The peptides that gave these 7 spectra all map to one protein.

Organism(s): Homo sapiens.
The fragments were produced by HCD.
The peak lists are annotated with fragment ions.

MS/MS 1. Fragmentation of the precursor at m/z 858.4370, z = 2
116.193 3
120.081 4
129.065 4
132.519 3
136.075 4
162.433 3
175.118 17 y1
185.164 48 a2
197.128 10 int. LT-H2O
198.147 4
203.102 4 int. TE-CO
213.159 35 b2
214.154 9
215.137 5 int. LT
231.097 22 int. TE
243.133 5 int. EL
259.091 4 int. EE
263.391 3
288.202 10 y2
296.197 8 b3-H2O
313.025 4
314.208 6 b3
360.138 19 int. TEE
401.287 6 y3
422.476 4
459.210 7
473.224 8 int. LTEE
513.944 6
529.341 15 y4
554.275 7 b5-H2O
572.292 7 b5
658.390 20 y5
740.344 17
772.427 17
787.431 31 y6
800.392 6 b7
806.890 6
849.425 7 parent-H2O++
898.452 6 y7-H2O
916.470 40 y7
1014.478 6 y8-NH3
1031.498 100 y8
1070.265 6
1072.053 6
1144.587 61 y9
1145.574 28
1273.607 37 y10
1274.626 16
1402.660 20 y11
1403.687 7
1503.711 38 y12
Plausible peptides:
1. VLTEELDEEEQLLR (0.99)

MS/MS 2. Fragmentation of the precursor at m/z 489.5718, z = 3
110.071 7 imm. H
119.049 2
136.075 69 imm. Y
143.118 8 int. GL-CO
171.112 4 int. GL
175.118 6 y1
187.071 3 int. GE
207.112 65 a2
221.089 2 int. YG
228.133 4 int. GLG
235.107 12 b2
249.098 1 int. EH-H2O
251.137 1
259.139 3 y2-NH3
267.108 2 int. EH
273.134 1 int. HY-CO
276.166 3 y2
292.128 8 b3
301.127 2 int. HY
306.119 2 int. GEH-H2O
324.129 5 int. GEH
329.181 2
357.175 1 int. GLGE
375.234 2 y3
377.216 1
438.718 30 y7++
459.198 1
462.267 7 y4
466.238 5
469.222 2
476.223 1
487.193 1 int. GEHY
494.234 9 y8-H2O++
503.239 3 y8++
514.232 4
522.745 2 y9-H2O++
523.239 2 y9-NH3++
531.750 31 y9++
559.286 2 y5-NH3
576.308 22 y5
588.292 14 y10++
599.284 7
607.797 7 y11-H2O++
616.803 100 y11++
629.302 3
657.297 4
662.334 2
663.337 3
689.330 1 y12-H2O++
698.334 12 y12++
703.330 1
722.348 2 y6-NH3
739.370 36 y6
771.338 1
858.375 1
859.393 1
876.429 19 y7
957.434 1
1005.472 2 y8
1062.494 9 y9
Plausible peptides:
1. AYGLGEHYNSVTR (0.99)

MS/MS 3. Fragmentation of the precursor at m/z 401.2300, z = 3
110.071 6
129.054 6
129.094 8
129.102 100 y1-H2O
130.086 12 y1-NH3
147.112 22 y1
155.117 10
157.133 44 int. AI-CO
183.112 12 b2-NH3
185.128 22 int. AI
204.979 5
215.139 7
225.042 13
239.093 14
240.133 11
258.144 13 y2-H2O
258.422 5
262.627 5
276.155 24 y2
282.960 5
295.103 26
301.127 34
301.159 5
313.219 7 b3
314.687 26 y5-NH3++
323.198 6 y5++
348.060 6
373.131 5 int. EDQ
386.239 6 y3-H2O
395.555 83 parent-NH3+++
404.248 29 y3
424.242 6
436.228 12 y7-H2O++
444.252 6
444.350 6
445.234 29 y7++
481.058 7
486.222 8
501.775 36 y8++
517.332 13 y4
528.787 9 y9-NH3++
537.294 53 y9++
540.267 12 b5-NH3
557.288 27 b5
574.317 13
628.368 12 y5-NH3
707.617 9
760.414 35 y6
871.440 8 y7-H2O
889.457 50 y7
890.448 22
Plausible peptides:
1. KAIEDQLKEK (0.99)

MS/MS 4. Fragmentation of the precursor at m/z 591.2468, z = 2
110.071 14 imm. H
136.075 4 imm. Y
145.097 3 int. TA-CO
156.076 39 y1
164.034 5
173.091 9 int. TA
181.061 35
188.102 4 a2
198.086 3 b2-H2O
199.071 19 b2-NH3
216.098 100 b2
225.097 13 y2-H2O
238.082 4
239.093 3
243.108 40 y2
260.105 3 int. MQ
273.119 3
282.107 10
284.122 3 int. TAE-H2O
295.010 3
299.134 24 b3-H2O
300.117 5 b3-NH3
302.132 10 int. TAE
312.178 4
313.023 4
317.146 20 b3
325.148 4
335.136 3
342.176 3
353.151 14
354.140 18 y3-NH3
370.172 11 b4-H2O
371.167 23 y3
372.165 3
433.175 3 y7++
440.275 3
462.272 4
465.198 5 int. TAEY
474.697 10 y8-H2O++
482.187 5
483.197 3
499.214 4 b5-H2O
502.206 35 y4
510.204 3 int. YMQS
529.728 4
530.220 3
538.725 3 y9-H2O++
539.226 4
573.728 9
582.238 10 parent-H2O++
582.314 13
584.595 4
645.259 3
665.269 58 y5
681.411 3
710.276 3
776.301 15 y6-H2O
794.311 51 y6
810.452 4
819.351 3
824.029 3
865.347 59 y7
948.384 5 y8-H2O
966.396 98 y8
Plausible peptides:
1. SQTAEYMQSH (0.99)

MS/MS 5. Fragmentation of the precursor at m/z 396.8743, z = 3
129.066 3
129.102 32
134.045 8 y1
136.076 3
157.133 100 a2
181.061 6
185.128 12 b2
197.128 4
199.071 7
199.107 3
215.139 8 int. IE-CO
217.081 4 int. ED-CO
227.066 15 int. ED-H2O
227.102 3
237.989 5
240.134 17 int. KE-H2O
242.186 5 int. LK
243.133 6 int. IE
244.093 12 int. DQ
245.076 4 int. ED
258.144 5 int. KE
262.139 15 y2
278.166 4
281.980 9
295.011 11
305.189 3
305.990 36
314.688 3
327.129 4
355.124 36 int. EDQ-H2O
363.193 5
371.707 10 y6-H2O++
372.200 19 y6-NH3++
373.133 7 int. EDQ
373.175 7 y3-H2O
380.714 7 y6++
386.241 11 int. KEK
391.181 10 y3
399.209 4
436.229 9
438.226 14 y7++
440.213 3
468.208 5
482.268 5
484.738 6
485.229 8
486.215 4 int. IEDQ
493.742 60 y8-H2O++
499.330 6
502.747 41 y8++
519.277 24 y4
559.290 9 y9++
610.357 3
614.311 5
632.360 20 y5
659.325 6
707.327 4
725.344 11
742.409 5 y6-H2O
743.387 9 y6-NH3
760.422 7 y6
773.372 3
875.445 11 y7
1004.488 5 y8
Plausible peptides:
1. AIEDQLKEKD (0.99)

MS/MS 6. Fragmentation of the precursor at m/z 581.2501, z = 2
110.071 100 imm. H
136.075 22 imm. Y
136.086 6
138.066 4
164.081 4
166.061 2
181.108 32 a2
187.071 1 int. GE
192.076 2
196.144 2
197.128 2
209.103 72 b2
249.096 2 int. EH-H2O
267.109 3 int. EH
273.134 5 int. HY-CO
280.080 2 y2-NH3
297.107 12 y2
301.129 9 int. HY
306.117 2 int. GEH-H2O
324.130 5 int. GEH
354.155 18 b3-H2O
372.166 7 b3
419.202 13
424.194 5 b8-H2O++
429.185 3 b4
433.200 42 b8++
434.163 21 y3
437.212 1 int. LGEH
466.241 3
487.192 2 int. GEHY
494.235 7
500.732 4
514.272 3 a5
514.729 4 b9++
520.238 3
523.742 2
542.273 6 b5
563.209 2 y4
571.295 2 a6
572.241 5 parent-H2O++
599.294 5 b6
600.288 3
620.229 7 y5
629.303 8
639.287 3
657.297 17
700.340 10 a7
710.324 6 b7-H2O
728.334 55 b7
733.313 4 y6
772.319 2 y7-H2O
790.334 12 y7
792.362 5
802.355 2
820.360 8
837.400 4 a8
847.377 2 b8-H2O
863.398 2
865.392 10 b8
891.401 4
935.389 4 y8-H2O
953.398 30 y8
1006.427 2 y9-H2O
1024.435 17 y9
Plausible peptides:
1. HAYGLGEHYN(deam) (0.99)

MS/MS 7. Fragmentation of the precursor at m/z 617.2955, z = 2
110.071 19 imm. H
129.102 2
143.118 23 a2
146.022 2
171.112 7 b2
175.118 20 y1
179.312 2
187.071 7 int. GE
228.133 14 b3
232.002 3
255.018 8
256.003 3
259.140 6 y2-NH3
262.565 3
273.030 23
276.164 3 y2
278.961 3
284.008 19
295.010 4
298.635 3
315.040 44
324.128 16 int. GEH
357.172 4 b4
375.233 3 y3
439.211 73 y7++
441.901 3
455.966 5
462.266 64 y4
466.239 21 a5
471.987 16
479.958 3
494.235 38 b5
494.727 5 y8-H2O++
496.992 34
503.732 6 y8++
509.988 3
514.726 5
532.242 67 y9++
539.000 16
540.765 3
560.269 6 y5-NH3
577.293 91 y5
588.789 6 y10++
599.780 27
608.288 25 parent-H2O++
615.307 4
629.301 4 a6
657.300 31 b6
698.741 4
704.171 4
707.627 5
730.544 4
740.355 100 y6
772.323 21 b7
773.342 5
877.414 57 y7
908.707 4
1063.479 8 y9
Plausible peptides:
1. GLGEHYN(deam)SVTR (0.99)

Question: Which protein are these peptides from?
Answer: Deubiquitinase OTUD6B (OTUD6B, Q8N6M0).

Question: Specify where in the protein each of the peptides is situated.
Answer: VLTEELDEEEQLLR (4-17), KAIEDQLKEK (161-170), AIEDQLKEKD (162-171), SQTAEYMQSH (181-190), HAYGLGEHYN (270-279), AYGLGEHYNSVTR (271-283), GLGEHYNSVTR (273-283).

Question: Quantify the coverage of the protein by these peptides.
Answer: Residue count: 49 covered of 293 total (17%).